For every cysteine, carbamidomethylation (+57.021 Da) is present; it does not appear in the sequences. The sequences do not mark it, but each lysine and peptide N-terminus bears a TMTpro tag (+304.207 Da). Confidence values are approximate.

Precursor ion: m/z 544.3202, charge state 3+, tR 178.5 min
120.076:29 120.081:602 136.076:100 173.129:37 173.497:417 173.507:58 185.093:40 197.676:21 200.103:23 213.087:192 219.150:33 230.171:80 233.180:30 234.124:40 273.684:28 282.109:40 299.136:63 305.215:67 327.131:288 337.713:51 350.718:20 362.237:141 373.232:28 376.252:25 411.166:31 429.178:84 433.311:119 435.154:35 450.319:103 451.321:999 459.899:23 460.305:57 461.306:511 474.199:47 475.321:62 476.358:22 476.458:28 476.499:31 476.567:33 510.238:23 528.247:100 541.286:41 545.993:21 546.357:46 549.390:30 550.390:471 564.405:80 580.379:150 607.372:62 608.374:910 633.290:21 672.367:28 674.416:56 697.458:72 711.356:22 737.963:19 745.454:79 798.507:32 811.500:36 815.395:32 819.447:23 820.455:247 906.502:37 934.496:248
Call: GVFPDNFVK (high)
Mods: only the fixed ones; Calculated mass: 1629.9376 Da; Precursor error: +0.7 ppm; Backbone bonds with an ion: 7 of 8; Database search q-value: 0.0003; Protein match: SH3 domain-containing kinase-binding protein 1 (Sh3kbp1, Q8R550); Protein's organism: Mus musculus; Measured neutral mass: 1629.939 Da
Fragment assignments: 120.08 immonium F, 185.09 internal-PD-CO, 213.09 internal-PD, 305.22 whole tag, 327.13 internal-PDN, 362.24 b1, 433.31 a2, 451.32 y1, 461.31 b2, 474.20 internal-FPDN, 550.39 y2, 580.38 a3, 608.37 b3, 697.46 y3, 811.50 y4, 820.46 b5, 906.50 a6, 934.50 b6

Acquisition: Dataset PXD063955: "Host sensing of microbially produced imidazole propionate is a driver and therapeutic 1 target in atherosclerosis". Species sampled: Mus musculus. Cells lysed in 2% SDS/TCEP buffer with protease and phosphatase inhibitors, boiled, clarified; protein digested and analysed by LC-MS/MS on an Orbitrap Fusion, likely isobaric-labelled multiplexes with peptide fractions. Proteolysis was carried out with trypsin. MS/MS on Orbitrap Fusion, fragmentation by HCD.